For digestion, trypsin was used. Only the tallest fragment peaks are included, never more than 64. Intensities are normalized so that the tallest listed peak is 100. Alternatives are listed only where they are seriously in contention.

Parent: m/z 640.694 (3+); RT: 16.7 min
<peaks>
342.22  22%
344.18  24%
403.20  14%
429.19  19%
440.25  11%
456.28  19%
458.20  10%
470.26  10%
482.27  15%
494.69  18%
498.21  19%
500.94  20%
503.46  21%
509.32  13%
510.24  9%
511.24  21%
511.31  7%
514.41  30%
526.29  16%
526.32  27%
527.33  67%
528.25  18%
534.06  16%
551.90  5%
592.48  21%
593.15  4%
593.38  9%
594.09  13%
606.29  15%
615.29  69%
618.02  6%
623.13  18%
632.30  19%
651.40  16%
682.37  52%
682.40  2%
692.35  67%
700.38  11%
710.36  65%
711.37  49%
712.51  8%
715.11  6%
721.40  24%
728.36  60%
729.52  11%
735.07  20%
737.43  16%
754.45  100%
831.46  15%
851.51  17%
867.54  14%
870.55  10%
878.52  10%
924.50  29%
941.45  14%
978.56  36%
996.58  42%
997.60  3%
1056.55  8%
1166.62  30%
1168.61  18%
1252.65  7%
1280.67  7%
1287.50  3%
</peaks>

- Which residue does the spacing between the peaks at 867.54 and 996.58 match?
  They sit 129.04 apart, and that matches glutamate (E) (residue mass 129.04).

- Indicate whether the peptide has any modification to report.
  None.

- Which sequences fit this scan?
  GHFSVSIPVELNIAPIAR, 99%

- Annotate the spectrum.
  754.45	y7
615.29	b6
527.33	y5
710.36	b7-H2O
728.36	b7
996.58	y9
978.56	y9-H2O
1166.62	b11
924.50	b9
429.19	b4
528.25	b5
737.43	y7-NH3
867.54	y8
700.38	a7
510.24	b5-H2O
1280.67	b12

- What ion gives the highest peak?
  At m/z 754.45 the ion is y7, which denotes the last 7 residues (NIAPIAR), charge 1+.

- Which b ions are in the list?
  b4, b5, b6, b7, b9, b11 and b12.

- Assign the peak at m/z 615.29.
  m/z 615.29 corresponds to b6, i.e. the first 6 residues (GHFSVS), charge 1+.

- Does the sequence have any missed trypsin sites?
  None.